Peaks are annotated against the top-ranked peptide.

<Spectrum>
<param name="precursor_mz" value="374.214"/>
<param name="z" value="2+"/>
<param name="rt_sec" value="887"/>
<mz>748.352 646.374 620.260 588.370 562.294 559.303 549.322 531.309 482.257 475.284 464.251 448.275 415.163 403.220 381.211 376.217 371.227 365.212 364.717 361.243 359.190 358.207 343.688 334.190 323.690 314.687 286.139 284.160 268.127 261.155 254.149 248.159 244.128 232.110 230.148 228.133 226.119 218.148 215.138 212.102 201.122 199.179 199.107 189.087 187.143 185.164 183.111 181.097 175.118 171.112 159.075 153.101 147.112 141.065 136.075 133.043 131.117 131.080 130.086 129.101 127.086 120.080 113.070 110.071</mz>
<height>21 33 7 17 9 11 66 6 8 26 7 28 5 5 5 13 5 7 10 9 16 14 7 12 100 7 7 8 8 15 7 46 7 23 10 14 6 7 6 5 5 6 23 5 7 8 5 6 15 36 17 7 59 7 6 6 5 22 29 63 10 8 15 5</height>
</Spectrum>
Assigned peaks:
- y1 +K, 147.112
- y2 +T, 248.159
- y3 +L, 361.243
- y4 +S, 448.275
- y5 +T, 549.322
- y6 +P, 646.374
- y6++, 323.690
- b2 +TP, 199.107
- y1-H2O, 129.101
- y1-NH3, 130.086
- y2-H2O, 230.148
- y5-H2O, 531.309
- y6-H2O++, 314.687
- b2-H2O, 181.097
- b5-H2O, 482.257
- a2, 171.112
- precursor-H2O++, 365.212
- internal SL-H2O, 183.111
- internal LT-CO, 187.143
- internal TS, 189.087
- internal SL, 201.122
- internal LT, 215.138
- internal PTS-H2O, 268.127
- internal PTS, 286.139
- internal TSLT, 403.220
Candidate: TPTSLTK
Assignment confidence: almost certain, 99%
Elemental formula: C32H58N8O12
Theoretical neutral mass: 746.4174 Da
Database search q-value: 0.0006
Protein: Metal-response element-binding transcription factor 2 (MTF2, Q9Y483)
Organism: Homo sapiens
Precursor neutral mass: 746.413 Da

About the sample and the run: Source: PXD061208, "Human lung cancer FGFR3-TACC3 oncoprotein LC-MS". Sample organism: Homo sapiens. The study looks for interaction partners that may mediate oncogenesis driven by the FGFR3-TACC3 fusion in lung cancer. FLAG immunoprecipitates from A549 cells expressing FGFR3 or one of two FGFR3-TACC3 fusion variants (FTS, FTL) were analysed by label-free quantitative proteomics. The sample: strain: A549; material: cell lysate immunoprecipitate; extract: anti-FLAG immunoprecipitation. Enzyme: trypsin. The instrument was Orbitrap Exploris 480, and the fragmentation method was HCD.